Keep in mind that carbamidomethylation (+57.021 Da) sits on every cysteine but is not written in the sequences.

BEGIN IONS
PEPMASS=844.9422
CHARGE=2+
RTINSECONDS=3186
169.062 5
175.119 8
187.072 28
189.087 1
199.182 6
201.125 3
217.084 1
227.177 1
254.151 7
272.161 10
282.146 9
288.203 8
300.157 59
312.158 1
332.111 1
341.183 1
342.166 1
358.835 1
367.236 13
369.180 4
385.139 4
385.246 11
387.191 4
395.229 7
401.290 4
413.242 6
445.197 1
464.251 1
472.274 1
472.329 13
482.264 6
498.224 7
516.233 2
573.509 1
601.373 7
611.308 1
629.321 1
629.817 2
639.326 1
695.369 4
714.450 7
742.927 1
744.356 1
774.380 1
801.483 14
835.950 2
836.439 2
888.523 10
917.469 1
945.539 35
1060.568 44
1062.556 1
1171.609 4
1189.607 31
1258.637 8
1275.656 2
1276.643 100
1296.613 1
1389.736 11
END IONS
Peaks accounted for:
175.119 → y1 +R
288.203 → y2 +L
401.290 → y3 +L
472.329 → y4 +A
601.373 → y5 +E
714.450 → y6 +L
801.483 → y7 +S
888.523 → y8 +S
945.539 → y9 +G
1060.568 → y10 +D
1189.607 → y11 +Q(deam)
1276.643 → y12 +S
1389.736 → y13 +I
695.369 → y13 2+
187.072 → b2 +EG
300.157 → b3 +L
413.242 → b4 +I
629.321 → b6 +SQ(deam)
744.356 → b7 +D
1171.609 → y11-H2O
1258.637 → y12-H2O
629.817 → y12-H2O 2+
169.062 → b2-H2O
282.146 → b3-H2O
395.229 → b4-H2O
482.264 → b5-H2O
611.308 → b6-H2O
272.161 → a3
385.246 → a4
835.950 → precursor-H2O 2+
836.439 → precursor-NH3 2+
189.087 → internal-SQ(deam)-CO
199.182 → internal-LI-CO
201.125 → internal-IS
217.084 → internal-SQ(deam)
227.177 → internal-LI
332.111 → internal-SQ(deam)D
445.197 → internal-ISQ(deam)D
Hits: {"EGLISQ(deam)DGSSLEALLR": 0.99}
PTMs: deamidation on Q6
Formula: C71H121N19O28
Precursor error: +4.1 ppm
Bond coverage: 14 of 15
From protein: Zinc finger protein ubi-d4 (DPF2, Q92785)
Protein positions: 109-124
Species: Homo sapiens
Measured neutral mass: 1687.870 Da
Residues whose order the peaks leave open: E1-G2

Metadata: The sample comes from Homo sapiens. Digested with trypsin. The technique used to fragment the peptides was HCD.